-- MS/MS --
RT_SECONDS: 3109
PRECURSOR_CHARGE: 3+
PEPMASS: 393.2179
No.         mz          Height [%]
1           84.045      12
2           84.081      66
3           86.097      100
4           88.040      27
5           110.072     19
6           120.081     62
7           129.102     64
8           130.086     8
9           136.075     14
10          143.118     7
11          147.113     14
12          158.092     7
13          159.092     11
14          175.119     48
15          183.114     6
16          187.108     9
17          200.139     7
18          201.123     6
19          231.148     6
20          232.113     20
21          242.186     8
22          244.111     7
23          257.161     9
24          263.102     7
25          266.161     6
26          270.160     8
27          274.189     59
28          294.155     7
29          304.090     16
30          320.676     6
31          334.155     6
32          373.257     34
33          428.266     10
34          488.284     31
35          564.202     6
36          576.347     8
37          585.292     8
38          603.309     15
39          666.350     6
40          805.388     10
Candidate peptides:
#1 KIWFDDVVR (very high, 99%)
Mods: none | Chemical formula: C56H84N14O14 | Precursor error: +2.3 ppm | Matched intensity: 65% | Bond coverage: 7 of 8 | Observed mass: 1176.632 Da | Stretches of unproven order: K1-I2
Assigned peaks: 175.119 y1, 274.189 y2, 373.257 y3, 488.284 y4, 603.309 y5, 242.186 b2, 428.266 b3, 805.388 b6, 158.092 y1-17, 257.161 y2-17, 263.102 internal-FD, 334.155 internal-WF, 84.081 immonium K-17, 86.097 immonium L/I, 88.040 immonium D, 120.081 immonium F, 159.092 immonium W

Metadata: The analysed material came from Maribacter sp. MAR_2009_72. Sample conditions: strain: MAR_2009_72 (DSM 29384); material: cells; medium: HaHa_100V with 0.3 g/L casamino acids; treatment: galactose; dose: 2 g/L; time: harvest at OD600 0.25. The peptides result from digestion with trypsin. These are HCD spectra acquired on Q Exactive HF.